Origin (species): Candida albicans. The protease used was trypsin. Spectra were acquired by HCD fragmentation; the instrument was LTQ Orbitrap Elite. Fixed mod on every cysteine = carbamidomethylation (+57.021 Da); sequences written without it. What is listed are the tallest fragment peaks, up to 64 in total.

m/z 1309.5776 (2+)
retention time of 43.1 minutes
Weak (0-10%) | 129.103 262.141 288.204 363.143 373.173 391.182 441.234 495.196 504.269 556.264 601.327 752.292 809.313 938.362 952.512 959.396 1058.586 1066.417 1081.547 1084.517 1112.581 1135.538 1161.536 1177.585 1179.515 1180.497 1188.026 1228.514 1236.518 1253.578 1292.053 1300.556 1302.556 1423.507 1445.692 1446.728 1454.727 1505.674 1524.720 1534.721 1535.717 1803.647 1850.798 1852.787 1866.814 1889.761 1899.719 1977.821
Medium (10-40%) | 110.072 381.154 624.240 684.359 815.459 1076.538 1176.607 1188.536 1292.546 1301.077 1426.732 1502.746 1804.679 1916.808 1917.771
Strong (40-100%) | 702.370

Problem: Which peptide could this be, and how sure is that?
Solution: NEHNEQGEQNENNEHIPTLEDK
Conf.: near certain, 99%

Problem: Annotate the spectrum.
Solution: y2 = 262.14 | y3 = 391.18 | y4 = 504.27 | y6 = 702.37 | y7 = 815.46 | y8 = 952.51 | y9 = 1081.55 | y16 = 1866.81 | y20++ = 1188.03 | b3 = 381.15 | b4 = 495.20 | b5 = 624.24 | b6 = 752.29 | b7 = 809.31 | b8 = 938.36 | b9 = 1066.42 | b16 = 1916.81 | b21++ = 1236.52 | y1-H2O = 129.10 | y3-H2O = 373.17 | y6-H2O = 684.36 | y10-H2O = 1177.59 | y13-H2O = 1534.72 | y13-NH3 = 1535.72 | y20-NH3++ = 1179.52 | b3-H2O = 363.14 | b16-NH3 = 1899.72 | p-H2O++ = 1300.56 | p-NH3++ = 1301.08 | internal-PTLE = 441.23 | internal-PTLED = 556.26 | immonium H = 110.07 | y20++ isotope = 1188.54

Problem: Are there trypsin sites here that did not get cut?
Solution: None.

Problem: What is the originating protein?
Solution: Hexose transporter (HGT6, Q5AD47), residues 21 to 42.